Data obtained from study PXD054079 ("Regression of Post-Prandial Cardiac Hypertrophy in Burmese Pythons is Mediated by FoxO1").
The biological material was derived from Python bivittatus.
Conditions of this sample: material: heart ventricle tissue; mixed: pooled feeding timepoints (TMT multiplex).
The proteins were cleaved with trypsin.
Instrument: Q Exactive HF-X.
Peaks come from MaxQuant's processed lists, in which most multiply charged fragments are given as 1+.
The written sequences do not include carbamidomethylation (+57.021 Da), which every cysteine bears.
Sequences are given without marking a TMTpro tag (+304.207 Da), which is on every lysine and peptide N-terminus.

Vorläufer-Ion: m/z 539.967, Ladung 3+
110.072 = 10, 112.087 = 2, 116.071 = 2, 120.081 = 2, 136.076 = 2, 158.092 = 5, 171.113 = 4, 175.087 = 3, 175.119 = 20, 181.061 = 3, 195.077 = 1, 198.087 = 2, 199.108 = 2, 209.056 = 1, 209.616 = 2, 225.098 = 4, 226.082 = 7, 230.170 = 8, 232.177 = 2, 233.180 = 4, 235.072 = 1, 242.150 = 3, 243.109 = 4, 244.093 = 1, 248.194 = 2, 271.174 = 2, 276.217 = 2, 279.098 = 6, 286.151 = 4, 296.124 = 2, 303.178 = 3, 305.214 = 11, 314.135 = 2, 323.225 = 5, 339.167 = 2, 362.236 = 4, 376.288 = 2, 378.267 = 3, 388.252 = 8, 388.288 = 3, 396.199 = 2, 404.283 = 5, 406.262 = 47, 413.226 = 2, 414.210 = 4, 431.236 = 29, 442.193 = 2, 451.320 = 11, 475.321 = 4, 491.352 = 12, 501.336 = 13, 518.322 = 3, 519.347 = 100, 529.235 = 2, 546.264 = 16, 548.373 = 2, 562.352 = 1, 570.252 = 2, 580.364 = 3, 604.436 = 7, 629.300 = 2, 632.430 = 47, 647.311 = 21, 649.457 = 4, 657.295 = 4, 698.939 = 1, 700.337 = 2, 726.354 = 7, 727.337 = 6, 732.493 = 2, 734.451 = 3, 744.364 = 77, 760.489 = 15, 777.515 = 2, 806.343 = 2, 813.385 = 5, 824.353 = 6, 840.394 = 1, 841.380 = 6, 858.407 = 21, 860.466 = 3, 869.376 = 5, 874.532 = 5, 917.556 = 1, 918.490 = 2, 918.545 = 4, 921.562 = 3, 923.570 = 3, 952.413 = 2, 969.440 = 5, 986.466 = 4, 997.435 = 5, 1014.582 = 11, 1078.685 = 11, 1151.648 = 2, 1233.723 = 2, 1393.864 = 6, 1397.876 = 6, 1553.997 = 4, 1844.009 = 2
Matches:
1) TIIQNPTDQQR (confidence 0.99)
Modified residues: only the fixed ones; Calculated mass: 1616.8807 Da; Share of listed intensity explained: 70%; Organism: Python bivittatus; Measured neutral mass: 1616.879 Da; Order taken from the database: none
Fragment ions:
y1: 175.119
y2: 303.178
y3: 431.236
y4: 546.264
y5: 647.311
y6: 744.364
y7: 858.407
y8: 986.466
b1: 406.262
b2: 519.347
b3: 632.430
b4: 760.489
b5: 874.532
y1-NH3: 158.092
y2-NH3: 286.151
y3-H2O: 413.226
y3-NH3: 414.210
y4-NH3: 529.235
y5-H2O: 629.300
y6-H2O: 726.354
y6-NH3: 727.337
y7-H2O: 840.394
y7-NH3: 841.380
y8-NH3: 969.440
b2-H2O: 501.336
a1: 378.267
a2: 491.352
a3: 604.436
a4: 732.493
int(PT-CO): 171.113
int(PT): 199.108
int(IQ): 242.150
int(QN): 243.109
int(DQ): 244.093
int(PTD-H2O): 296.124
int(PTD): 314.135
int(PTDQ): 442.193
int(PTDQQ): 570.252
imm R-NH3: 112.087
whole tag: 305.214